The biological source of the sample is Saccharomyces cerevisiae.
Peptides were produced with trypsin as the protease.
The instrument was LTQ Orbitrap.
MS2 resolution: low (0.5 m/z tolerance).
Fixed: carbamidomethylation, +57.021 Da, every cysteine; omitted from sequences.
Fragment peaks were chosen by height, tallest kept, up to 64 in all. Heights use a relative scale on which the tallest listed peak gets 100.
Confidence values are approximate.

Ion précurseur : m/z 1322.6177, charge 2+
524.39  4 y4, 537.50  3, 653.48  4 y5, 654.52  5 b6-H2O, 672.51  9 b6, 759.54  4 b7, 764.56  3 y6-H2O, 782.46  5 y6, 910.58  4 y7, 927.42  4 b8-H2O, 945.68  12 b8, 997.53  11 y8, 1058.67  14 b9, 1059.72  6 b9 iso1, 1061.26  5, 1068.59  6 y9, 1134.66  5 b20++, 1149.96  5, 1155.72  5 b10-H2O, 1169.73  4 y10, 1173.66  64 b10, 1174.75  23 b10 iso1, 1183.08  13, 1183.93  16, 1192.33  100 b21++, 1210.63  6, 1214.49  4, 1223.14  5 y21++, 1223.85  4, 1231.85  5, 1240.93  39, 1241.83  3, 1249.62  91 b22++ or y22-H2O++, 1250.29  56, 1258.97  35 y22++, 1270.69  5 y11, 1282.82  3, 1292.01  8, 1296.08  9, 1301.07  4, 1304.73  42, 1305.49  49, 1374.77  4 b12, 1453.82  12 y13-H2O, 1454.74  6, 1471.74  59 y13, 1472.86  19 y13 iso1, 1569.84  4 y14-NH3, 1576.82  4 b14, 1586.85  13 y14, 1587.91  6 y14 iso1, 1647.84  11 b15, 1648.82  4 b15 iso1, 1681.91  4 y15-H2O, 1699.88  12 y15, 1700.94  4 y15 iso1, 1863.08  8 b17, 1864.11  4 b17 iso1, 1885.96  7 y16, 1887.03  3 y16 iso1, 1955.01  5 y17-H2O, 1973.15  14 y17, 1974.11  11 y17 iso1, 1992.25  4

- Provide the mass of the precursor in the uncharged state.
  2643.221 Da, where the mass equals 2 times (m/z − 1.00728).

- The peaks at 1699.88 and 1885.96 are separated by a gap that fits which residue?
  The interval measures 186.08 and matches tryptophan (W), residue mass 186.08.

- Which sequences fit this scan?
  KAEETISWLDSNTTASKEEFDDK
Confidence: almost certain, 99%

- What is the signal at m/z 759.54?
  At m/z 759.54: b7, corresponding to the first 7 residues (KAEETIS), charge 1+.

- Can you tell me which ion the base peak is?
  That peak, m/z 1192.33, is b21++: the first 21 residues (KAEETISWLDSNTTASKEEFD), charge 2+.

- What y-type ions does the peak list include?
  y4, y5, y6, y7, y8, y9, y10, y11, y13, y14, y15, y16, y17, y21 and y22.